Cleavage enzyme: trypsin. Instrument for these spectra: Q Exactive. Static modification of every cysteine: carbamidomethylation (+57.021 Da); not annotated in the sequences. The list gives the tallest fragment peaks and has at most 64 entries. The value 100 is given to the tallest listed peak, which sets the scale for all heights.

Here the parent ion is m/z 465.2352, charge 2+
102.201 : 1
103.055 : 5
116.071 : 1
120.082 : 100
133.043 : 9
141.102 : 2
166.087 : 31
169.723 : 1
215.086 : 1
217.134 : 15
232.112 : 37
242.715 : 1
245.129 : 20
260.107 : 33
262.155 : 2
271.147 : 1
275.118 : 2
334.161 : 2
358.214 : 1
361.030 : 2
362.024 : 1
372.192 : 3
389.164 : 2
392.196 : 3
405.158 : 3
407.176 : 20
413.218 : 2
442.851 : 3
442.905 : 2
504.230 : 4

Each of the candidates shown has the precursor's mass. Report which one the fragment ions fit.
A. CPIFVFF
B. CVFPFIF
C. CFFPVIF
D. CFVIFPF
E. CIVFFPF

B fits best. The matched b and y ions number 1 for A, 4 for B, 1 for C, 2 for D and 1 for E.

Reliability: high, 90%
Fragment annotation:
imm F 120.082
a1 133.043
y1 166.087
internal-FP-28 217.134
a2 232.112
internal-FP 245.129
b2 260.107
internal-PFI 358.214
b3-18 389.164
internal-FPF 392.196
b3 407.176
b4 504.230